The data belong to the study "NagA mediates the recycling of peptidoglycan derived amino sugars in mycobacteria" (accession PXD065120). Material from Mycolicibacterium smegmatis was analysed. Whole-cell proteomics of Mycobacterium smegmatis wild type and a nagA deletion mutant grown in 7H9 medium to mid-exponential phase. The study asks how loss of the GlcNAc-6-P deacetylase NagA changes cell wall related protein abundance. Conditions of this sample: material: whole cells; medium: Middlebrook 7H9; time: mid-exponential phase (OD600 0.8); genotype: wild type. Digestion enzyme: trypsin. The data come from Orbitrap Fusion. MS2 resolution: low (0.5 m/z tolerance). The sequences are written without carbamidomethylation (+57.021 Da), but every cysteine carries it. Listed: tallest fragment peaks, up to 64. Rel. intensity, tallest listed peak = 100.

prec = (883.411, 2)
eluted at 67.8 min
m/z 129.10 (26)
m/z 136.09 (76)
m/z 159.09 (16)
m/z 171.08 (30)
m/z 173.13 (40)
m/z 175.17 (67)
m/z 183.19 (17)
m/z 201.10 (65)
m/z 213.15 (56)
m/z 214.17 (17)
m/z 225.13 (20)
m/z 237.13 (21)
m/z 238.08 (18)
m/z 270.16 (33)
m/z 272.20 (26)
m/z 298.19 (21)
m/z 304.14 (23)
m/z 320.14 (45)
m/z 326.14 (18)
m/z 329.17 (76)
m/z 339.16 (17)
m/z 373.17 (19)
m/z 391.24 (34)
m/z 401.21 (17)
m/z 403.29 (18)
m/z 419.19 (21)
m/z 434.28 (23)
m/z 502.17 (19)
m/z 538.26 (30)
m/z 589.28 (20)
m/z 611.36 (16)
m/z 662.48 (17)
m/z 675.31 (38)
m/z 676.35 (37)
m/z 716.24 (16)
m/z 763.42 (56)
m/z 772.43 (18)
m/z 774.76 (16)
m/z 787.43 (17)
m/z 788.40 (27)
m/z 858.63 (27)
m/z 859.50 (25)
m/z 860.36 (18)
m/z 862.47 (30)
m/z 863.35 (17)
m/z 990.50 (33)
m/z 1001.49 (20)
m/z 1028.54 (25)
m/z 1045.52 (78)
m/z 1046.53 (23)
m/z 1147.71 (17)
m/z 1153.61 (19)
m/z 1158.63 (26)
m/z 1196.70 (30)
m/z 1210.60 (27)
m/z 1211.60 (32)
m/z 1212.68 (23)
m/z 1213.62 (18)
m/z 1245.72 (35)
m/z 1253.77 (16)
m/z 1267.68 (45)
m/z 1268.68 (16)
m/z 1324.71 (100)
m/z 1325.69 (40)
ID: GDYGQSLGEALHFTDR (prob. 99%)
Modifications: none | Explained intensity: 35% | Bond coverage: 10 of 15 | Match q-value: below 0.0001 | Protein's organism: Mycolicibacterium smegmatis | Precursor neutral mass: 1764.807 Da | Order not fixed by the main ion series: G1-D2, Y3-Q5, G8-E9, T14-D15
Identified fragments: 175.17 is y1, 391.24 is y3, 538.26 is y4, 675.31 is y5, 788.40 is y6, 859.50 is y7, 1045.52 is y9, 1158.63 is y10, 1245.72 is y11, 173.13 is b2, 272.20 is y2-H2O, 373.17 is y3-H2O, 1028.54 is y9-NH3, 1210.60 is b12-H2O, 1211.60 is b12-NH3, 136.09 is imm. Y, 860.36 is y7+i, 1046.53 is y9+i, 1212.68 is b12-NH3+i